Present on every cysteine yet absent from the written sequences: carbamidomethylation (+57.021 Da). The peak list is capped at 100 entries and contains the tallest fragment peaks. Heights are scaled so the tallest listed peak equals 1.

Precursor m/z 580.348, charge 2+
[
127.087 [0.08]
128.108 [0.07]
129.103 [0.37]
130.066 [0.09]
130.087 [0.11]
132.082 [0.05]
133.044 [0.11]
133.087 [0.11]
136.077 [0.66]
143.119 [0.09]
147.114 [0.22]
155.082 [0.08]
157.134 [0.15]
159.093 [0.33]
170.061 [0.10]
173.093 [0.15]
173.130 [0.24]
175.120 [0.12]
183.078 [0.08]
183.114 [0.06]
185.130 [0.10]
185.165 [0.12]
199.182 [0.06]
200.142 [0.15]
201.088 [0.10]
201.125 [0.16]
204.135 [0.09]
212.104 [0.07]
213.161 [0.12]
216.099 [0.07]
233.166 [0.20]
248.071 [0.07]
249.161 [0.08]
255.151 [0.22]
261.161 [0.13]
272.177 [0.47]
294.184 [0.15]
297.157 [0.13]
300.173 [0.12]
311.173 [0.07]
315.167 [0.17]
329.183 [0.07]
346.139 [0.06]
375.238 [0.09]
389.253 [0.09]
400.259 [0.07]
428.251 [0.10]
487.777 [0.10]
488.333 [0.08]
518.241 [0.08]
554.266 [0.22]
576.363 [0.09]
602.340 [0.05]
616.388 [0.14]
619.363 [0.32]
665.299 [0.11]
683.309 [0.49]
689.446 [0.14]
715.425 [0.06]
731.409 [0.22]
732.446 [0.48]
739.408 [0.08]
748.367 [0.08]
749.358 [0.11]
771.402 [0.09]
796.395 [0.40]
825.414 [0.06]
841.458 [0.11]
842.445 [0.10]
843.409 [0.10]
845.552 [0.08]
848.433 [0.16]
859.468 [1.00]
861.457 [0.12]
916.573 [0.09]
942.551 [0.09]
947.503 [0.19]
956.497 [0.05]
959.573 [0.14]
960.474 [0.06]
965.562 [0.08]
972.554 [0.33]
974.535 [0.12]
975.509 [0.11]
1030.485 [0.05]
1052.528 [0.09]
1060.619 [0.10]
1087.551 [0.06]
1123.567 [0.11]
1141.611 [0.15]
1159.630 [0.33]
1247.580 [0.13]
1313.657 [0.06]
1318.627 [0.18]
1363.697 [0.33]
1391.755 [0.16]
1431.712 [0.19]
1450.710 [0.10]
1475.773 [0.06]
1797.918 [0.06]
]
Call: VTNLLMLK(+43.01)GK (high)
Monoisotopic mass: 1158.6795 Da; Intensity explained: 20%; Measured neutral mass: 1158.681 Da
Ion assignments:
147.11 → y1
204.14 → y2
375.24 → y3
619.36 → y5
732.45 → y6
959.57 → y8
1060.62 → y9
201.13 → b2
315.17 → b3
428.25 → b4
129.10 → y1-H2O
130.09 → y1-NH3
602.34 → y5-NH3
715.43 → y6-NH3
942.55 → y8-NH3
183.11 → b2-H2O
297.16 → b3-H2O
173.13 → a2
400.26 → a4

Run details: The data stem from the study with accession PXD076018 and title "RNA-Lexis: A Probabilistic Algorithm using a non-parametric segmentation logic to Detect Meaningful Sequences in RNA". The biological material was derived from Homo sapiens. The protease used was trypsin. Spectrometer: Orbitrap Exploris 480. Processing: isotope clusters collapsed and converted to charge 1; other peaks left as measured.